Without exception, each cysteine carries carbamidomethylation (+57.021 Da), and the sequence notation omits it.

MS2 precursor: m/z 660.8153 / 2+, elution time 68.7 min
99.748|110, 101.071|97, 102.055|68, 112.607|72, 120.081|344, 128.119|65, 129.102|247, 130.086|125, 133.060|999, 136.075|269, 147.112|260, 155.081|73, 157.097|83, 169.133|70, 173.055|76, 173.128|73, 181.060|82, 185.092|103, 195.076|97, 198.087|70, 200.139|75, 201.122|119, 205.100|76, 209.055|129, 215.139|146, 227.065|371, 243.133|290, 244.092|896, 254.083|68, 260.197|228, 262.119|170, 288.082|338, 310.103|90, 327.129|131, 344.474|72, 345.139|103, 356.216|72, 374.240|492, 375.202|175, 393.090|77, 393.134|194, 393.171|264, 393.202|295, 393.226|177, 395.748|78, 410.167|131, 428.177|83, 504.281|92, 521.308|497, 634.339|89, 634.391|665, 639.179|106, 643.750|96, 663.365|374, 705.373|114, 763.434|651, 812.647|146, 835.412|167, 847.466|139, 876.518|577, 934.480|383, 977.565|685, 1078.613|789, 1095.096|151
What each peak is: {"663.365": "y(5)", "835.412": "y(7)", "934.480": "y(8)", "173.055": "b(2)", "288.082": "b(3)", "120.081": "imm. F"}
Peptide call: DGDVVGDFPMLR
Certainty: fairly confident
Not ruled out: none in contention
PTMs: none | Mass error: -1.5 ppm | Explained intensity: 12% | Bonds covered: 5 of 11 | Measured neutral mass: 1319.616 Da
Another precursor seems to contribute: DQTTLELFNIK [z=2] - y(1) 147.112, b(2) 244.092, y(2) 260.197, b(3) 345.139, y(3) 374.240, y(4) 521.308, y(5) 634.391, y(6) 763.434, y(7) 876.518, y(8) 977.565, y(9) 1078.613

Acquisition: This one is from Schistosoma mansoni. Sample details: material: esophageal fragment of adult worm; time: adult, 45 days after mouse infection. Protease: trypsin. Instrument | Q Exactive HF.